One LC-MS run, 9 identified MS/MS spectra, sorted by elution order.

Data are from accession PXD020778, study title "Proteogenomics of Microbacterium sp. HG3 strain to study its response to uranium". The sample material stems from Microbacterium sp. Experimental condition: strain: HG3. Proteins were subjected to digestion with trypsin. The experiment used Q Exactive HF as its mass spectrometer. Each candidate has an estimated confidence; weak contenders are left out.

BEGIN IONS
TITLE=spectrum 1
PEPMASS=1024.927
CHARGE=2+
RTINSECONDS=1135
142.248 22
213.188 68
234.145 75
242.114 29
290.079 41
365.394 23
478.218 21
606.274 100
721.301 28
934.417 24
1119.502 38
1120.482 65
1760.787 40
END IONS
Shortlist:
1. EC[+57.0215]PGSANDVNANVDGAEDSK	0.90
Chemical formula: C79H125N25O37S
Neutral mass: 2047.839 Da
Residues whose order the peaks leave open: E1-C2, P3-V9, N10-A11, N12-V13, G15-A16, E17-D18, S19-K20
Peak labels:
234.15: y2
242.11: internal-PGS
290.08: b2
478.22: y4
606.27: y6
721.30: y7
934.42: y9
1119.50: y11

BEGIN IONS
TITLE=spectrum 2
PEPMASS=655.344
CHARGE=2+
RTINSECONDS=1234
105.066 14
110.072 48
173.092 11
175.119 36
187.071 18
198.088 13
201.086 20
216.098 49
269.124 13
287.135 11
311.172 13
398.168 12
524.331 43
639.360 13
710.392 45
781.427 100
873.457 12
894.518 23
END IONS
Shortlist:
1. EASQIAADHVLR	0.99
Chemical formula: C55H92N18O19
Neutral mass: 1308.673 Da
Residues whose order the peaks leave open: E1-A2, S3-Q4, H9-L11
Peak labels:
110.07: immonium H
173.09: a2
175.12: y1
187.07: internal-AD
198.09: internal-SQ-18
201.09: b2
216.10: internal-SQ
269.12: internal-ASQ-18
287.14: internal-ASQ
398.17: b4-18
524.33: y4
639.36: y5
710.39: y6
781.43: y7
894.52: y8

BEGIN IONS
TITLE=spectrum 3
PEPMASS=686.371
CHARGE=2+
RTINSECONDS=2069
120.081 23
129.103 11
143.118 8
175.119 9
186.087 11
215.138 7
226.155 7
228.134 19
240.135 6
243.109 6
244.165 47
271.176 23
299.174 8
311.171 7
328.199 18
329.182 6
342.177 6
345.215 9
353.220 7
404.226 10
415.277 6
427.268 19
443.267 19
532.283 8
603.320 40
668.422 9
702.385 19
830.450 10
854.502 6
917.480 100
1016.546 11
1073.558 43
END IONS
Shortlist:
1. AGGLGVSQVAQATGR	0.99
Chemical formula: C56H98N20O20
Neutral mass: 1370.727 Da
Residues whose order the peaks leave open: A1-G3, A12-G14
Peak labels:
175.12: y1
186.09: b3
228.13: internal-QV
271.18: a4
299.17: b4
404.23: y4
532.28: y5
603.32: y6
702.39: y7
830.45: y8
917.48: y9
1016.55: y10
1073.56: y11

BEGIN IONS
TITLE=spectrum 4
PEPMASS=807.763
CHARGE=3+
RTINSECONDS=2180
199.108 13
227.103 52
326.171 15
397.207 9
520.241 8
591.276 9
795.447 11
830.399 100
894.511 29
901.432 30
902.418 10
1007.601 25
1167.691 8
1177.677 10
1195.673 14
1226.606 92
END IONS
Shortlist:
1. RTSHITVVLSTPEVAPAAAGDSNK	0.90
Chemical formula: C103H173N31O36
Neutral mass: 2420.267 Da
Residues whose order the peaks leave open: R1-V7, S10-T11, P12-V14, P16-A18, G20-K24
Peak labels:
199.11: internal-TP
227.10: internal-PE
326.17: internal-PEV
397.21: internal-PEVA
520.24: y5
591.28: y6
795.45: b7
830.40: y9
894.51: b8
901.43: y10
1007.60: b9
1167.69: a11
1177.68: b11-18
1195.67: b11
1226.61: y13

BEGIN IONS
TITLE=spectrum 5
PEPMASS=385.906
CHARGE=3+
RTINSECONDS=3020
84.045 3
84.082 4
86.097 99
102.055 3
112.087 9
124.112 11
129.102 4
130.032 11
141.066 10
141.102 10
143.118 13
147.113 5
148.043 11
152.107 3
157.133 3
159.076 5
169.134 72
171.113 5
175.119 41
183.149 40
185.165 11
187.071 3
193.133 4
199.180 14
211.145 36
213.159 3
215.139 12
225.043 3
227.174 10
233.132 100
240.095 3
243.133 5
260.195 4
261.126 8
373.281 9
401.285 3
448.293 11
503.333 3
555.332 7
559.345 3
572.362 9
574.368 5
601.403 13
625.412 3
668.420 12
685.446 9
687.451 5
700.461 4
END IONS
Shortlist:
1. M[+15.9949]IPLIGALRR	0.90
Chemical formula: C51H94N16O12S
Neutral mass: 1154.696 Da
Residues whose order the peaks leave open: M1-I2, P3-L4, G6-R9
Peak labels:
86.10: immonium L/I
112.09: immonium R-17
143.12: internal-IG-28
171.11: internal-IG
175.12: y1
183.15: internal-IP-28
199.18: internal-LI-28
211.15: internal-IP
227.17: internal-LI
233.13: a2
261.13: b2
448.29: y8^2
555.33: y5-17
572.36: y5
668.42: y6-17
685.45: y6

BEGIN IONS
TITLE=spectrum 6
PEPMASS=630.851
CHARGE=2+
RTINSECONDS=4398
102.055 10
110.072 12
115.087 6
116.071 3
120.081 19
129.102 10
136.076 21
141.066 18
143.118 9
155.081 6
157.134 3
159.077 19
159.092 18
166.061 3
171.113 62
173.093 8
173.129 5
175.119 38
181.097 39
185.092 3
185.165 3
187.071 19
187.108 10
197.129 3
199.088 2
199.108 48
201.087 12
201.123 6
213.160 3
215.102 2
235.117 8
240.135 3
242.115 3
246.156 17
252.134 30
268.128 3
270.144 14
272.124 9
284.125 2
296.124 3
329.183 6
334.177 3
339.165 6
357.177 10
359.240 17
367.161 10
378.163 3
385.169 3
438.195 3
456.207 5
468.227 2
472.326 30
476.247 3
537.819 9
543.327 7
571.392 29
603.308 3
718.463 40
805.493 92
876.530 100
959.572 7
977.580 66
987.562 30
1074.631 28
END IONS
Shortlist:
1. ADPTASFVLIAR	0.99
Chemical formula: C57H93N15O17
Neutral mass: 1259.687 Da
Residues whose order the peaks leave open: A1-D2
Peak labels:
120.08: immonium F
155.08: internal-TA-18
159.08: a2
171.11: internal-PT-28
173.09: internal-TA
175.12: y1
181.10: internal-PT-18
185.17: internal-VL-28
187.07: b2
199.11: internal-PT
213.16: internal-VL
246.16: y2
252.13: internal-PTA-18
270.14: internal-PTA
284.13: b3
334.18: internal-SFV
357.18: a4
359.24: y3
367.16: b4-18
385.17: b4
438.20: b5-18
456.21: b5
472.33: y4
537.82: y10^2
571.39: y5
718.46: y6
805.49: y7
876.53: y8
959.57: y9-18
977.58: y9
1074.63: y10

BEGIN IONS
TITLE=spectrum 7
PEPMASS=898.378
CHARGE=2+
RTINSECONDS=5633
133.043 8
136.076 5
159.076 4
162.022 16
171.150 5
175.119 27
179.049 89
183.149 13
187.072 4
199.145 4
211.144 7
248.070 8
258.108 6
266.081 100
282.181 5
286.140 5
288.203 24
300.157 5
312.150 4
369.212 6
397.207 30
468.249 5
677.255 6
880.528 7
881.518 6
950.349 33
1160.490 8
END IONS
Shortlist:
1. FGNGDADSADPIADALSC[+57.0215]	0.90
Chemical formula: C73H110N20O31S
Neutral mass: 1794.741 Da
Residues whose order the peaks leave open: F1-D7, S8-D10, P11-I12, A13-L16
Peak labels:
133.04: immonium C(cam)
159.08: internal-SA
179.05: y1
183.15: internal-PI-28
187.07: internal-DA
211.14: internal-PI
248.07: y2-18
258.11: internal-ADA
266.08: y2
282.18: internal-PIA
300.16: internal-IAD
397.21: internal-ADPI
468.25: internal-PIADA
677.26: b7
950.35: b10
1160.49: b12

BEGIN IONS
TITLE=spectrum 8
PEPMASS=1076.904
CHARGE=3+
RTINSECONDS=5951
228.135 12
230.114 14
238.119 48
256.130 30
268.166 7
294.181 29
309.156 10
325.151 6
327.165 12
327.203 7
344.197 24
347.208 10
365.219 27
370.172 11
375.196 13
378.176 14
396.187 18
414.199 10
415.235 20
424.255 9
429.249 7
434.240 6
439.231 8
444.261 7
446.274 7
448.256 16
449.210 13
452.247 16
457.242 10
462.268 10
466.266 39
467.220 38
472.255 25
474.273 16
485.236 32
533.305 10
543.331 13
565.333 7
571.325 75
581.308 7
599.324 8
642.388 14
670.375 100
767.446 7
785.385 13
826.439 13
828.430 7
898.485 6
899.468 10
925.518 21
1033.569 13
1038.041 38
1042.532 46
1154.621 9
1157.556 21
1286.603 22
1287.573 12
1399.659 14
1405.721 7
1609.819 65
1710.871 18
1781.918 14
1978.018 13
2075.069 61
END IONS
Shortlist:
1. SAAPSAPVFAGVVPPVATPLLEDGSIDHASLSR	0.99
Chemical formula: C144H230N38O46
Neutral mass: 3227.690 Da
Residues whose order the peaks leave open: S1-A3, P7-F9, G11-V13, P15-V16, P19-L20, G24-S25, S30-R33
Peak labels:
228.14: internal-AGV
230.11: b3
238.12: internal-APS-18
256.13: internal-APS
268.17: internal-APV
294.18: internal-VPP
309.16: b4-18
327.17: b4
327.20: internal-AGVV
344.20: internal-PVF
365.22: internal-PPVA
396.19: b5-18
414.20: b5
415.24: internal-APVF
444.26: y4-18
452.25: internal-PSAPV
457.24: a6
462.27: y4
466.27: internal-PPVAT
467.22: b6-18
472.26: internal-PVFAG
485.24: b6
533.31: y5
571.33: internal-PVFAGV
599.32: internal-PSAPVF
670.38: y6
785.39: y7
828.43: b9
898.49: y8
899.47: b10
1038.04: y20^2
1042.53: y10
1154.62: b13
1157.56: y11
1286.60: y12
1399.66: y13
1609.82: y15
1710.87: y16
1781.92: y17
1978.02: y19
2075.07: y20

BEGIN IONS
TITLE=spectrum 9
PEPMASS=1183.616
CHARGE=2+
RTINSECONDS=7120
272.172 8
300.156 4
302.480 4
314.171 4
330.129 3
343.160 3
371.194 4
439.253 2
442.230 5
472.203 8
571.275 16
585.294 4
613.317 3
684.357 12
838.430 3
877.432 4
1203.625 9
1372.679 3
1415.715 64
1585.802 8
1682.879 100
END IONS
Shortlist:
1. AAVEAELPGIPDLNVFLESEPR	0.90
Chemical formula: C106H168N26O35
Neutral mass: 2365.217 Da
Residues whose order the peaks leave open: A1-E4, P11-D12, L13-V15, F16-E20, P21-R22
Peak labels:
272.17: y2
300.16: internal-AVE
314.17: internal-AEL
330.13: internal-EAE
343.16: internal-DLN
371.19: b4
439.25: internal-IPDL
442.23: b5
571.28: b6
684.36: b7
838.43: b9
877.43: y7
1203.63: y10
1415.72: y12
1585.80: y14
1682.88: y15